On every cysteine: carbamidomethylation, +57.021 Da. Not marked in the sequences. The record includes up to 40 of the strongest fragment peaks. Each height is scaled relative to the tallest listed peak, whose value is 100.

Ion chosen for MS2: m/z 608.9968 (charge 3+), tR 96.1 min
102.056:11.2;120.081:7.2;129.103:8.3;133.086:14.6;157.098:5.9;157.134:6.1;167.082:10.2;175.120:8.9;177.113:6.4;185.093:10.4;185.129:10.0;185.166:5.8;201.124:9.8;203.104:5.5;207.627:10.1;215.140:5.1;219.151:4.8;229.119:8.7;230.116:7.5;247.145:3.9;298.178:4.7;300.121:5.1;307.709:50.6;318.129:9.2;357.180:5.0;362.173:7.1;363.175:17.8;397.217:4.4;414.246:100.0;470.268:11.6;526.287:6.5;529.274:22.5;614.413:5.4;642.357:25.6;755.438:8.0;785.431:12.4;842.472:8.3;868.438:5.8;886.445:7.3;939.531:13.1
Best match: LATQLETEPSLLDPAAR - very high
Mods: none; Calculated mass: 1823.9629 Da; Explained intensity: 64%; Backbone bonds with an ion: 8 of 16; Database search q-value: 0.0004; Residues whose order the peaks leave open: L1-A2, T3-E8, P14-A16
Peak assignments: 175.120 [y1] | 414.246 [y4] | 207.627 [y4 2+] | 529.274 [y5] | 642.357 [y6] | 755.438 [y7] | 842.472 [y8] | 939.531 [y9] | 470.268 [y9 2+] | 185.129 [b2] | 886.445 [b8] | 397.217 [y4-NH3] | 868.438 [b8-H2O] | 157.134 [a2] | 157.098 [int. PS-CO] | 167.082 [int. PS-H2O] | 185.093 [int. PS] | 201.124 [int. SL] | 229.119 [int. LD] | 230.116 [int. TQ] | 298.178 [int. PSL] | 526.287 [int. PSLLD] | 102.056 [imm E]

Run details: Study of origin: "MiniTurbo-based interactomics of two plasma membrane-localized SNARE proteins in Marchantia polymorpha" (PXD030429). Sample: Marchantia polymorpha. The study sets up miniTurbo-based proximity biotin labelling in the liverwort Marchantia polymorpha, using the plasma membrane SNARE proteins MpSYP12A and MpSYP13B as baits. Streptavidin pulldowns are compared with a Myc co-immunoprecipitation approach to identify candidate interactors of each SNARE. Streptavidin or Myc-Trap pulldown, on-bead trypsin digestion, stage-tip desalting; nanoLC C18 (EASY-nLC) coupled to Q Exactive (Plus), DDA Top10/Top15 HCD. Protease: trypsin. Spectra were acquired by HCD fragmentation; the instrument was Q Exactive.